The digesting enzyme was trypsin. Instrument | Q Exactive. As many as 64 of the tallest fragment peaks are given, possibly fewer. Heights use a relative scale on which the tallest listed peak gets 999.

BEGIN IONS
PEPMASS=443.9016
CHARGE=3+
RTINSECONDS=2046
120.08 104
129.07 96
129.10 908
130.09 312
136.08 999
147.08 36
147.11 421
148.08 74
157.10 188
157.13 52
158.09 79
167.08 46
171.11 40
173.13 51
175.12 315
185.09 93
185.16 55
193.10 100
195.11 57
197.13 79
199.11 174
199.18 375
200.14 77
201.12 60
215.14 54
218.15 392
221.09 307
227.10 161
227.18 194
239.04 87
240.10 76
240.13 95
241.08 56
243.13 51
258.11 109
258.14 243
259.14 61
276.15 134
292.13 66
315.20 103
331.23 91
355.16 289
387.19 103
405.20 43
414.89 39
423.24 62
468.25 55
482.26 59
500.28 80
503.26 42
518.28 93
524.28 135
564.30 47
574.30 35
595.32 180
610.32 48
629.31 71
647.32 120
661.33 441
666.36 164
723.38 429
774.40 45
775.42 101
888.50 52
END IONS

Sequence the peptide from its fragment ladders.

The precursor ion at m/z 443.9016 carries charge 3+, so its neutral mass is 1328.683 Da.

y ions, from the C-terminus, starting at water plus a proton (19.018):
y1 147.11: +128.09 = K
y2 276.15: +129.04 = E
y3 405.20: +129.05 = E
y4 518.28: +113.08 = L/I
y5 647.32: +129.04 = E
y6 775.42: +128.10 = K
y7 888.50: +113.08 = L/I
Gap from the last y ion to MH+: 441.19 = a stretch that the mass alone does not identify

The steps fix [gap 441.19]LKELEEK, where a mass stands for residues that they leave open. Each L may be isoleucine.

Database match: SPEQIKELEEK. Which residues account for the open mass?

The gap of 441.19 is SPEQ, calculated 441.186.
The peptide's calculated mass is 1328.682 Da.

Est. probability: 99%
Marked peaks: 129.10 [y1-H2O], 130.09 [y1-NH3], 147.11 [y1], 157.10 [a2], 167.08 [b2-H2O], 185.09 [b2], 258.14 [y2-H2O], 276.15 [y2], 355.16 [int. PEQ], 387.19 [y3-H2O], 405.20 [y3], 414.89 [y10+++], 468.25 [int. PEQI], 500.28 [y4-H2O], 518.28 [y4], 564.30 [y9-H2O++], 629.31 [y5-H2O], 647.32 [y5], 775.42 [y6], 888.50 [y7]